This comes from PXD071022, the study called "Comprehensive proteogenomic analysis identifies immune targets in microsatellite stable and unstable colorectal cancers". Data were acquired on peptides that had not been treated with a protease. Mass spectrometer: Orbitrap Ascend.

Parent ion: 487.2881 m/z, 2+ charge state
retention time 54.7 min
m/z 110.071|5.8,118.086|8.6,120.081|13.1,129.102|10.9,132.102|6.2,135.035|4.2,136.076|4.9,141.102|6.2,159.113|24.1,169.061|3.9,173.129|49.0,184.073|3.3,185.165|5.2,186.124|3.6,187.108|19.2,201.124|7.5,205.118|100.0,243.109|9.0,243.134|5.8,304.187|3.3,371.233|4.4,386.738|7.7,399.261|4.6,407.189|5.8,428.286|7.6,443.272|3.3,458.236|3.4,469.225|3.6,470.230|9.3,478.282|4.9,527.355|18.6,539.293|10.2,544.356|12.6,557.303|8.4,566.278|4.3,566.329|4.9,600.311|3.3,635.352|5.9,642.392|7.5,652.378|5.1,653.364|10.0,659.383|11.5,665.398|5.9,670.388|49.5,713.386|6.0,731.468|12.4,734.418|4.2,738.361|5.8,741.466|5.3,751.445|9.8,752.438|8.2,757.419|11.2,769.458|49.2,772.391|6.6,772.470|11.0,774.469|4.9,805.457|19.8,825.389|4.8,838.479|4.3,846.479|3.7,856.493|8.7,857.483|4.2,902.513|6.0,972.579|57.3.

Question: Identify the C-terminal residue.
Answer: Valine, V.

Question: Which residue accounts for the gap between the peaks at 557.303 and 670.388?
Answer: The separation is 113.085, consistent with leucine or isoleucine (L/I) at residue mass 113.084.

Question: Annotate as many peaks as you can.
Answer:
| m/z | ion |
|---|---|
| 118.086 | y1 |
| 205.118 | y2 |
| 304.187 | y3 |
| 731.468 | y7 |
| 243.109 | b2 |
| 458.236 | b4 |
| 557.303 | b5 |
| 670.388 | b6 |
| 769.458 | b7 |
| 856.493 | b8 |
| 187.108 | y2-H2O |
| 399.261 | y4-H2O |
| 539.293 | b5-H2O |
| 652.378 | b6-H2O |
| 653.364 | b6-NH3 |
| 751.445 | b7-H2O |
| 752.438 | b7-NH3 |
| 838.479 | b8-H2O |
| 642.392 | a6 |
| 741.466 | a7 |
| 478.282 | p-H2O 2+ |
| 428.286 | int(KSVL) |

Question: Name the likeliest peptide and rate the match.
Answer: NQKSVLVSV (confident)

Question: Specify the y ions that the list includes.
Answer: y1, y2, y3 and y7.

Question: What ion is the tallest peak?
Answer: For m/z 205.118, the assignment is y2: the last 2 residues (SV), charge 1+.

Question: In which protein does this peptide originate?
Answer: Tripartite motif-containing protein 16 (TRIM16, O95361), residues 200 to 208.

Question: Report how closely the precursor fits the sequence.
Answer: Expected m/z 487.2875; deviation +1.3 ppm.